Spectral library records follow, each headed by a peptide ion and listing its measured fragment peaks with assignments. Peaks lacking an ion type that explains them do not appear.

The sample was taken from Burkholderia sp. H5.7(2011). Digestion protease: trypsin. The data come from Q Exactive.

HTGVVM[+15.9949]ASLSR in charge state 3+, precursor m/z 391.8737
BEGIN PEAKS
86.10,404 Imm-L/I
110.07,600 Imm-H
112.09,76 Imm-R-NH3
131.08,64 internal TG-CO
158.09,92 y1-NH3
159.08,68 internal TG
173.13,88 internal SL-CO
175.12,334 y1
201.12,59 internal SL
239.11,232 b2
245.12,166 y2-NH3
258.15,55 internal TGV
262.15,261 y2
296.13,110 b3
321.16,93 b6^2
358.21,78 y3-NH3
359.19,42 internal ASLS
367.21,198 a4
370.54,122 precursor-CH4SO^3
375.24,337 y3
377.19,148 b4-H2O
395.20,808 b4
444.26,78 y4-H2O
462.27,632 y4
466.28,175 a5
476.26,183 b5-H2O
494.27,1000 b5
515.29,139 y5-H2O
533.30,941 y5
616.34,218 y6-CH4SO
641.31,108 b6
680.34,89 y6
715.41,44 y7-CH4SO
END PEAKS
Probability: 99%

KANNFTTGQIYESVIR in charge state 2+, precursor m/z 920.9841
BEGIN PEAKS
175.12,277 y1
314.18,76 b3
376.16,105 internal NNF
411.20,211 b4-NH3
474.30,149 y4
558.27,239 b5-NH3
575.30,97 b5
603.34,78 y5
766.41,355 y6
879.49,303 y7
911.97,257 precursor-H2O^2
912.47,649 precursor-NH3^2
1058.53,82 b10-NH3
1064.57,648 y9
1165.62,637 y10
1266.67,1000 y11
1413.74,336 y12
1527.78,133 y13
1641.82,147 y14
1712.87,146 y15
END PEAKS
Probability: 99%

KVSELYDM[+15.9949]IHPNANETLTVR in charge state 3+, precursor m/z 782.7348
BEGIN PEAKS
175.12,111 y1
210.16,55 b2-H2O
211.14,41 b2-NH3
217.08,40 internal SE
228.17,125 b2
330.17,43 internal SEL
375.24,36 y3
557.33,36 b5
557.80,176 y10^2
589.37,64 y5
616.80,42 b10^2
617.32,67 y11-H2O^2
626.33,116 y11^2
724.39,52 y13-CH4SO^2
756.39,94 y13^2
761.40,189 precursor-CH4SO^3
776.73,46 precursor-H2O^3
777.06,96 precursor-NH3^3
813.90,64 y14^2
832.46,78 y7
835.42,47 b7
863.43,69 y15-CH4SO^2
895.43,141 y15^2
903.49,99 y8
951.98,94 y16^2
982.46,44 b8
1017.53,110 y9
1028.01,349 y18-CH4SO^2
1031.54,41 b9-CH4SO
1051.00,40 y18-H2O^2
1051.51,75 y18-H2O^2+i
1060.01,412 y18^2
1077.55,129 y19-CH4SO^2
1095.54,75 b9
1097.56,46 y10-NH3
1109.55,107 y19^2
1114.59,1000 y10
1168.60,58 b10-CH4SO
1232.60,45 b10
1251.65,191 y11
1364.73,46 y12
END PEAKS
Probability: 99%

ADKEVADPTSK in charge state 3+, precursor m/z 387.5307
BEGIN PEAKS
84.05,71 Imm-E-H2O
84.08,739 Imm-K-NH3
88.04,102 Imm-D
129.10,990 y1-H2O
130.09,86 y1-NH3
143.12,81 internal VA-CO
147.11,144 y1
171.11,82 internal VA
187.07,144 b2
199.11,90 internal PT
216.63,344 y4^2
234.14,382 y2
244.13,91 internal DK
258.15,295 internal KE
335.19,247 y3
414.24,260 y4-H2O
432.25,1000 y4
444.21,146 b4
525.27,93 b5-H2O
543.28,329 b5
547.27,147 y5
END PEAKS
Probability: 99%

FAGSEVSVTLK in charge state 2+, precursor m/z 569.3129
BEGIN PEAKS
84.05,37 Imm-E-H2O
84.08,64 Imm-K-NH3
86.10,343 Imm-L/I
101.07,31 internal AG-CO
102.06,20 Imm-E
120.08,1000 Imm-F
129.07,17 internal AG
129.10,102 y1-H2O
130.09,31 y1-NH3
145.06,17 internal GS
147.11,72 y1
183.11,19 internal VT-H2O
191.12,512 a2
199.07,18 internal SE-H2O
201.12,29 internal VT
217.08,30 internal SE
219.11,239 b2
256.09,25 internal GSE-H2O
260.20,39 y2
274.10,26 internal GSE
276.13,37 b3
288.16,24 internal SVT
298.14,16 internal SEV-H2O
316.15,53 internal SEV
361.24,117 y3
373.17,17 internal GSEV
451.25,18 y9-H2O^2
460.31,40 y4
547.35,125 y5
646.41,111 y6
775.46,62 y7
862.49,60 y8
901.50,45 y9-H2O
919.51,368 y9
972.53,17 y10-H2O
990.55,133 y10
END PEAKS
Probability: 99%

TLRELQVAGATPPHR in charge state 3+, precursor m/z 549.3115
BEGIN PEAKS
129.07,60 internal AG
143.12,76 internal VA-CO
171.11,70 internal VA
175.12,252 y1
187.14,126 a2
215.14,53 b2
230.11,62 internal GAT
242.15,63 internal LQ
253.65,282 y4^2
304.17,52 y5^2
362.21,90 b6-H2O^2
371.21,206 b6^2
409.23,266 y3
420.75,93 b7^2
489.26,98 y4-NH3
500.28,60 b4
506.28,1000 y4
607.33,316 y5
613.37,195 b5
717.38,113 y7-H2O
735.39,981 y7
741.43,883 b6
788.42,72 y8-H2O
806.43,461 y8
812.50,229 a7
840.50,335 b7
883.54,52 a8
905.50,91 y9
911.54,137 b8
968.56,181 b9
1039.59,87 b10
END PEAKS
Probability: 99%